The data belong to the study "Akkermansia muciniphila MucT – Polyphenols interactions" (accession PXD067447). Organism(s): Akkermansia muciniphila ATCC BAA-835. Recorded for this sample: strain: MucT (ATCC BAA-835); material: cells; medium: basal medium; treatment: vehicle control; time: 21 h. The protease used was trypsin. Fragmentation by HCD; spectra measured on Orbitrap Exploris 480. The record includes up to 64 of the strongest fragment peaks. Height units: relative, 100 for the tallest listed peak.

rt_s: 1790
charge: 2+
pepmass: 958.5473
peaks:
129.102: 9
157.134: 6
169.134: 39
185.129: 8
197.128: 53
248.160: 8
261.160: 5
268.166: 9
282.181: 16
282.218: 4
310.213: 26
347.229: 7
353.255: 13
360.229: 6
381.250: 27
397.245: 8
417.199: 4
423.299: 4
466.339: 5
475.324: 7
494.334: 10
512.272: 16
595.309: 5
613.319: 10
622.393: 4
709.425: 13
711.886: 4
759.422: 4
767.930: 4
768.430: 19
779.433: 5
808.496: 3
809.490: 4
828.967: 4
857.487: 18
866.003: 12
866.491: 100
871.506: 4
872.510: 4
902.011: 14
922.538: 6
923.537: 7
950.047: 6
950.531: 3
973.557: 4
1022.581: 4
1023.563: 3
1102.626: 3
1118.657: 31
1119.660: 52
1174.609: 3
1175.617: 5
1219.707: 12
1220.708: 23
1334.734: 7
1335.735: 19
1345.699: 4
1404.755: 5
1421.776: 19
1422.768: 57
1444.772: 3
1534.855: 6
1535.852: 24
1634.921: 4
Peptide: IAPVISDTPVN[+0.9840]VSFKVTK, probability 0.90
Mods: deamidation on N11; Elemental formula: C88H146N20O27; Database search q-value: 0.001; Source protein: Beta-hexosaminidase Amuc_2136 (Amuc_2136, B2UPR7); Protein's organism: Akkermansia muciniphila; Order not fixed by the main ion series: T17-K18
Peak annotations: y2 +TK (248.160); y3 +V (347.229); y4 +K (475.324); y5 +F (622.393); y6 +S (709.425); y7 +V (808.496); y8 +N[+0.9840] (923.537); y9 +V (1022.581); y10 +P (1119.660); y11 +T (1220.708); y12 +D (1335.735); y13 +S (1422.768); y13(2+) (711.886); y14 +I (1535.852); y14(2+) (768.430); y15 +V (1634.921); y16(2+) +P (866.491); y17(2+) +A (902.011); b2 +IA (185.129); b3 +P (282.181); b4 +V (381.250); b5 +I (494.334); y1-18 (129.102); y10-17 (1102.626); y13-18 (1404.755); y14-18(2+) (759.422); y16-18(2+) (857.487); b8-18 (779.433); a2 (157.134); a4 (353.255); a5 (466.339); parent-17(2+) (950.047); internal PV-28 (169.134); internal PV (197.128); internal APV (268.166); internal PVI (310.213); internal PVIS (397.245); internal ISDT (417.199); internal PVISD (512.272)